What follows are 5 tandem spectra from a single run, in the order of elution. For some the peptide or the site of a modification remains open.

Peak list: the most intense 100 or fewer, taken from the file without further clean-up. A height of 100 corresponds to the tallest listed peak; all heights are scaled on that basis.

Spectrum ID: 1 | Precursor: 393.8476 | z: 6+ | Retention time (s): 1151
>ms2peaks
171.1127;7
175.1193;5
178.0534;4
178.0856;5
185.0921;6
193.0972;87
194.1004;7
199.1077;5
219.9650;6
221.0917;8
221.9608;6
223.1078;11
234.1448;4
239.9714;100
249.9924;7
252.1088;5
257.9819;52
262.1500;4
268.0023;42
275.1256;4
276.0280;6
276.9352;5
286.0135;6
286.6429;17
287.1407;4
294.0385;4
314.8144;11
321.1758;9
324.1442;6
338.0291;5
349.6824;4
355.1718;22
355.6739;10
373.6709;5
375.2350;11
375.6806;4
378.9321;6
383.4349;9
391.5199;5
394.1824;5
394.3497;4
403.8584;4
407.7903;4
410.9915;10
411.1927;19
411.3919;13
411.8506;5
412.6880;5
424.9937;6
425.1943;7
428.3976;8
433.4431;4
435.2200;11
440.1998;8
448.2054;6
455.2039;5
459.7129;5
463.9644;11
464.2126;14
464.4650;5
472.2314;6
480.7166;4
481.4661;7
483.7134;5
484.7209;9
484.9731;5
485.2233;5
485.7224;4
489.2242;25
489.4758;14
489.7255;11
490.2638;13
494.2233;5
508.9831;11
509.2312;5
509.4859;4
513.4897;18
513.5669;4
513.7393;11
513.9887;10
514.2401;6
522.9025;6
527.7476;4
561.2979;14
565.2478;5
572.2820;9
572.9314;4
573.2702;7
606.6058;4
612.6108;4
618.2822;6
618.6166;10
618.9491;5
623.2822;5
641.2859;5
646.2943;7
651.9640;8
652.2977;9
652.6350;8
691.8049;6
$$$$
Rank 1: GYSPTHREEEYGKN[Deamidated]HHNSSK (0.85)
Bonds covered: 10 of 19 | Order not shown by the fragments: G1-Y2, S3-P4, H6-E10, Y11-K13, S19-K20
Identified fragments:
y2 +SK: 234.1448
y3 +S: 321.1758
y4 +N: 435.2200
y5 +H: 572.2820
y5++: 286.6429
y6++ +H: 355.1718
y7++ +N[Deamidated]: 412.6880
y10+++ +YGK: 391.5199
y15+++: 618.2822
y16+++ +T: 651.9640
b2 +GY: 221.0917
a2: 193.0972
int YGKN[Deamidated]: 464.2126
a2 M+1: 194.1004
y6++ M+1: 355.6739
y15+++ M+1: 618.6166
y15+++ M+2: 618.9491
y16+++ M+1: 652.2977
y16+++ M+2: 652.6350

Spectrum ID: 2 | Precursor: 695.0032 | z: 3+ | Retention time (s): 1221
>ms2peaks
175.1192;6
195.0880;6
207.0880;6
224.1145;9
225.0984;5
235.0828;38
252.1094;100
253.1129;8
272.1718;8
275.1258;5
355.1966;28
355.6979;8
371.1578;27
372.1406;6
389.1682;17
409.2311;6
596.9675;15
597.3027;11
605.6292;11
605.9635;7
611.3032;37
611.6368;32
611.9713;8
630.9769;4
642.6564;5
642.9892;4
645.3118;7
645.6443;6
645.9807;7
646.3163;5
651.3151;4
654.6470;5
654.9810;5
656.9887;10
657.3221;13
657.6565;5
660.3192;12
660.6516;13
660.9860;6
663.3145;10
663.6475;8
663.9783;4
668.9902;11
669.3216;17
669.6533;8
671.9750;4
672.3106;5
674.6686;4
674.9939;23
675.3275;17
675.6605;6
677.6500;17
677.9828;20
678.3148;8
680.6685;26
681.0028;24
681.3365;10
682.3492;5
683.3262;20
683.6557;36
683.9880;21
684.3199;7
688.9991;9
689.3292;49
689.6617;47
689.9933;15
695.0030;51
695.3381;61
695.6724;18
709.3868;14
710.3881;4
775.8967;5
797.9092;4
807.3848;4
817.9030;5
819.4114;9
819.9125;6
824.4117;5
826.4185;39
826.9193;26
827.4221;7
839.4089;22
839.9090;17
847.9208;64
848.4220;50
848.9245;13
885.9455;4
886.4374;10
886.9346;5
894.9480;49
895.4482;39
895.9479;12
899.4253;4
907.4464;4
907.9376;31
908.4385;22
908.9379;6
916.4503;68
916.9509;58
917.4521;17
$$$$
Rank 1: NHHGSAQEQLR[Deamidated]DGSRHPR (0.75) or NHHGSAQEQ[Deamidated]LRDGSRHPR (0.10)
Positional isomers that this scan does not fully resolve.
Identified fragments (first sequence):
y1 +R: 175.1192
y2 +P: 272.1718
y3 +H: 409.2311
y6 +GSR: 709.3868
y6++: 355.1966
y7 +D: 824.4117
y13++: 775.8967
y14++ +S: 819.4114
y15++ +G: 847.9208
y16++ +H: 916.4503
y16+++: 611.3032
y17+++ +H: 656.9887
b2 +NH: 252.1094
b3 +H: 389.1682
b3++: 195.0880
y7-NH3: 807.3848
y15-NH3++: 839.4089
y16-H2O++: 907.4464
y16-NH3++: 907.9376
b2-NH3: 235.0828
b3-H2O: 371.1578
b3-NH3: 372.1406
a2: 224.1145
parent-H2O+++: 688.9991
parent-NH3+++: 689.3292
parent+++: 695.0030
int HH: 275.1258
b2 M+1: 253.1129
y6++ M+1: 355.6979
y16+++ M+1: 611.6368
y16+++ M+2: 611.9713
y17+++ M+1: 657.3221
y17+++ M+2: 657.6565
parent-NH3+++ M+1: 689.6617
parent-NH3+++ M+2: 689.9933
parent+++ M+1: 695.3381
parent+++ M+2: 695.6724
y6 M+1: 710.3881
y14++ M+1: 819.9125
y15-NH3++ M+1: 839.9090
y15++ M+1: 848.4220
y15++ M+2: 848.9245
y16-NH3++ M+1: 908.4385
y16-NH3++ M+2: 908.9379
y16++ M+1: 916.9509
y16++ M+2: 917.4521

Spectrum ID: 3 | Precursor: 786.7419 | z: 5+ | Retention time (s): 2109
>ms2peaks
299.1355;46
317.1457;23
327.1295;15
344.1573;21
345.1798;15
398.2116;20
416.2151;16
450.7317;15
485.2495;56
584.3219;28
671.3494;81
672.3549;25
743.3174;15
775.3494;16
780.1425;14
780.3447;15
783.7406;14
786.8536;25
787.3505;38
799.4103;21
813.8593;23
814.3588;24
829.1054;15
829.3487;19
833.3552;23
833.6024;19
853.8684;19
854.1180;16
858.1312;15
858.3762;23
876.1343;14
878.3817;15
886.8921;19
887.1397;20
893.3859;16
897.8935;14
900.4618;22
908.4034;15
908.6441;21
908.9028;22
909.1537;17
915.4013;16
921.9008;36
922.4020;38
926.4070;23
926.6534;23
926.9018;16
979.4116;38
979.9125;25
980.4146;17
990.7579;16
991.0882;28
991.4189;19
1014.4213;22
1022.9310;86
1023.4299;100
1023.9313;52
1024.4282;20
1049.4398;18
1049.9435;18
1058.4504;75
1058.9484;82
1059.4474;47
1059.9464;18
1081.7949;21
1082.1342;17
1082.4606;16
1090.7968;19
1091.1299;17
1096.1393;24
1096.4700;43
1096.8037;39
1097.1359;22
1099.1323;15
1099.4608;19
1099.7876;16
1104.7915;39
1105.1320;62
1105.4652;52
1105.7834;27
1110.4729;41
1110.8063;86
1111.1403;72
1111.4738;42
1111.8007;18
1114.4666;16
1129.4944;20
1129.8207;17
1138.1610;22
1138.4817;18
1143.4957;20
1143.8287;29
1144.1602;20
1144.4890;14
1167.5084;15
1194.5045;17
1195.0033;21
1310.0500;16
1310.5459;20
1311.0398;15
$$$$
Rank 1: GQASSAVSDRGHRGSSGSQASDSEGHSENSDTQSVSGHGK at M+2 (0.85)
Bonds covered: 15 of 39 | Order not shown by the fragments: G1-S4, S5-R13, G14-S16, G17-Q19, G25-D31, G37-K40
Identified fragments:
y4: 398.2116
y5 +S: 485.2495
y6 +V: 584.3219
y7 +S: 671.3494
y8 +Q: 799.4103
y9 +T: 900.4618
y9++: 450.7317
y16++: 813.8593
y17++ +E: 878.3817
y18++ +S: 921.9008
y19++ +D: 979.4116
y20++ +S: 1022.9310
y21++ +A: 1058.4504
y24++ +GSQ: 1194.5045
y27++ +GSS: 1310.0500
b4: 344.1573
y20-NH3++: 1014.4213
y21-H2O++: 1049.4398
b4-NH3: 327.1295
int TQS-H2O: 299.1355
int TQS: 317.1457
int SSAV: 345.1798
int TQSV: 416.2151
y7 M+1: 672.3549
y16++ M+1: 814.3588
y18++ M+1: 922.4020
y19++ M+1: 979.9125
y19++ M+2: 980.4146
y20++ M+1: 1023.4299
y20++ M+2: 1023.9313
y20++ M+3: 1024.4282
y21-H2O++ M+1: 1049.9435
y21++ M+1: 1058.9484
y21++ M+2: 1059.4474
y21++ M+3: 1059.9464
y24++ M+1: 1195.0033
y27++ M+1: 1310.5459
y27++ M+2: 1311.0398

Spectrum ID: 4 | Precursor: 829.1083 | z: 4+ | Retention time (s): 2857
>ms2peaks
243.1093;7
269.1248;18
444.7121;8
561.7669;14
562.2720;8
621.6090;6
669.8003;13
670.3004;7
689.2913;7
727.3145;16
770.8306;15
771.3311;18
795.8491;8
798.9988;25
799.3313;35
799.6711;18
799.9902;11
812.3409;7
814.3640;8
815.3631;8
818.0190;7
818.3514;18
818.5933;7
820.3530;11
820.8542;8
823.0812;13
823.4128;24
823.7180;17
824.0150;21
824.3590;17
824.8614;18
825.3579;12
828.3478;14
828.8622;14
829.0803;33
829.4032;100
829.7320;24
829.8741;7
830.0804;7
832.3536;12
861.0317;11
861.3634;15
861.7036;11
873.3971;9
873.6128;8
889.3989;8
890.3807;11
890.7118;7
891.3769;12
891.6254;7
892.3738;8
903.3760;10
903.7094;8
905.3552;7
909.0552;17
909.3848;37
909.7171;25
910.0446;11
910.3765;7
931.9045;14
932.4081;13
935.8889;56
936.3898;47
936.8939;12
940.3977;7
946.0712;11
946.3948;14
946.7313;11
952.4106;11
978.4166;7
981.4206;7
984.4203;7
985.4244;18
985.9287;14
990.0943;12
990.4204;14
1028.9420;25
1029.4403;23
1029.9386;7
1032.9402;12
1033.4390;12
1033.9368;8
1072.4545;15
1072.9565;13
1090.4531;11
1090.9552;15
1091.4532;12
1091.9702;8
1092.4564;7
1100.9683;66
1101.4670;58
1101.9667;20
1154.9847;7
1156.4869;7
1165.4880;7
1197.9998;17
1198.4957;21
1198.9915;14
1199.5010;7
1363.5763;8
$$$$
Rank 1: TSRN[Deamidated]QGSSVSQDSDSQGHSEDSERWSGSASR at M+1 (0.50) or TSRNQGSSVSQDSDSQGHSEDSERWSGSASR at M+2 (0.30) or TSRNQ[Deamidated]GSSVSQDSDSQGHSEDSERWSGSASR at M+1 (0.10)
The extra dalton could be deamidation or an isotope peak.
Identified fragments (first sequence):
y10++: 561.7669
y13++ +SED: 727.3145
y14++ +H: 795.8491
y17++ +SQG: 931.9045
y17+++: 621.6090
y19++ +SD: 1032.9402
y20++ +D: 1090.4531
y22++ +SQ: 1197.9998
y22+++: 798.9988
y24+++ +SV: 861.0317
y26+++ +GS: 909.0552
y28+++ +N[Deamidated]Q: 990.0943
b26+++: 946.0712
parent++++: 828.8622
y10++ M+1: 562.2720
y22+++ M+1: 799.3313
y22+++ M+2: 799.6711
y24+++ M+1: 861.3634
y24+++ M+2: 861.7036
y26+++ M+1: 909.3848
y26+++ M+2: 909.7171
y26+++ M+3: 910.0446
y17++ M+1: 932.4081
y28+++ M+1: 990.4204
y19++ M+1: 1033.4390
y19++ M+2: 1033.9368
y20++ M+1: 1090.9552
y20++ M+2: 1091.4532
y22++ M+1: 1198.4957
y22++ M+2: 1198.9915
y22++ M+3: 1199.5010

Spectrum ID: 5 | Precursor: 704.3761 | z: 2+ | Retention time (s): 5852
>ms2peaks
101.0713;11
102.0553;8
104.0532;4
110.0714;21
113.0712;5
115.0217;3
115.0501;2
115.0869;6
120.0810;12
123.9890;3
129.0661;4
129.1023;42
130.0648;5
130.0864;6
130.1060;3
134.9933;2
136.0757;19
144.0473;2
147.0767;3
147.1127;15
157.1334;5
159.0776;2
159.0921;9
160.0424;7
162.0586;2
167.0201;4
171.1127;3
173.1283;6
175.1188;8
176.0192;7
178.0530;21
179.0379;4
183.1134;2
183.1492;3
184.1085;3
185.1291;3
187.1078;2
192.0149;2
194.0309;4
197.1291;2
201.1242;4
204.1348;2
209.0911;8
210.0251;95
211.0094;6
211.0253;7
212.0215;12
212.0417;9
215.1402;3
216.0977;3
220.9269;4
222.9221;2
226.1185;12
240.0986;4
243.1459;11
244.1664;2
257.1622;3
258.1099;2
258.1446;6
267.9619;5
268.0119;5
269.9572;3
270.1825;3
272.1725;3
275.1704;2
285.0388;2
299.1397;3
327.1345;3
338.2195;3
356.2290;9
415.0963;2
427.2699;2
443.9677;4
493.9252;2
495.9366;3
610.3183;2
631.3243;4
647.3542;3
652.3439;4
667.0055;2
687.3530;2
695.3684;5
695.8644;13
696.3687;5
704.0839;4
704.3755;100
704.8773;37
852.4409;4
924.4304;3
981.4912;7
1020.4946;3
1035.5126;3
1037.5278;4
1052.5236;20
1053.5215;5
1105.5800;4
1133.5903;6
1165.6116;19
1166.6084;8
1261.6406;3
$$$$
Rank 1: NKLAELEEALQK, carrying a sodium ion in place of a proton (+21.982 Da) at an undetermined site (0.90)
Identified fragments:
y1 +K: 147.1127
y2 +Q: 275.1704
y5 +E[Cation:Na]AL: 610.3183
y7 +LE: 852.4409
y8 +E: 981.4912
y9 +A: 1052.5236
y10 +L: 1165.6116
y11++ +K: 647.3542
b2 +NK: 243.1459
b3 +L: 356.2290
b4 +A: 427.2699
b9: 1020.4946
b10 +L: 1133.5903
b11 +Q: 1261.6406
b11++: 631.3243
y1-H2O: 129.1023
y1-NH3: 130.0864
y2-H2O: 257.1622
y2-NH3: 258.1446
y9-NH3: 1035.5126
b2-NH3: 226.1185
b3-H2O: 338.2195
a10: 1105.5800
parent-H2O++: 695.3684
parent-NH3++: 695.8644
parent++: 704.3755
imm(Q): 101.0713
imm(E): 102.0553
y1-H2O M+1: 130.1060
parent-NH3++ M+1: 696.3687
parent++ M+1: 704.8773
y9 M+1: 1053.5215
y10 M+1: 1166.6084

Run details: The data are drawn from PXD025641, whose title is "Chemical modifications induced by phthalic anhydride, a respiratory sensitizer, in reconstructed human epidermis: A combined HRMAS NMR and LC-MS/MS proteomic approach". Origin (species): Homo sapiens. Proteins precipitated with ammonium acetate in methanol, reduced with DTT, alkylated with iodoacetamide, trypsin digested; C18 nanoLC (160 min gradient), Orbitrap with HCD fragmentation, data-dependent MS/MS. Recorded for this sample: material: reconstructed human epidermis. Proteins were digested with trypsin. Spectra from Q Exactive HF.